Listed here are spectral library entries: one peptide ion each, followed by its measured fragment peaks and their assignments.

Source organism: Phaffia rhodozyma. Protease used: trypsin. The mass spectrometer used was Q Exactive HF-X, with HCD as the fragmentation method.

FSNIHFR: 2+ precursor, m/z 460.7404
mz:110.071 int:6 <imm(H)>
mz:115.050 int:5
mz:120.081 int:100 <imm(F)>
mz:129.102 int:20
mz:130.086 int:10
mz:141.066 int:17
mz:141.102 int:6
mz:147.113 int:16
mz:152.034 int:4
mz:157.061 int:8
mz:158.092 int:5 <y1-NH3>
mz:162.091 int:6
mz:169.061 int:22
mz:173.128 int:10
mz:174.087 int:3
mz:175.071 int:4
mz:175.119 int:13 <y1>
mz:186.087 int:27
mz:186.124 int:9
mz:187.144 int:3
mz:200.139 int:6
mz:201.123 int:29
mz:202.082 int:10
mz:203.066 int:8
mz:204.134 int:43
mz:207.113 int:19 <a2>
mz:215.139 int:4
mz:233.165 int:15
mz:235.107 int:7 <b2>
mz:243.145 int:5
mz:253.130 int:4
mz:259.104 int:3
mz:261.160 int:9
mz:271.140 int:34
mz:277.113 int:4
mz:297.155 int:5
mz:303.170 int:5
mz:314.182 int:21
mz:322.187 int:14 <y2>
mz:325.706 int:3
mz:330.180 int:4
mz:343.689 int:5 <y5 2+>
mz:348.191 int:10
mz:349.151 int:6 <b3>
mz:351.202 int:29
mz:356.229 int:4
mz:370.136 int:4
mz:371.118 int:4
mz:387.206 int:13 <y6 2+>
mz:388.146 int:4
mz:389.251 int:6
mz:442.219 int:4 <y3-NH3>
mz:464.287 int:21
mz:503.297 int:5
mz:572.331 int:16 <y4>
mz:669.346 int:3 <y5-NH3>
mz:686.373 int:25 <y5>
mz:706.424 int:13
mz:707.427 int:16
mz:756.378 int:4 <y6-NH3>
mz:773.405 int:28 <y6>
mz:784.375 int:7
mz:805.491 int:6
mz:806.496 int:13
Reliability: very high, 99%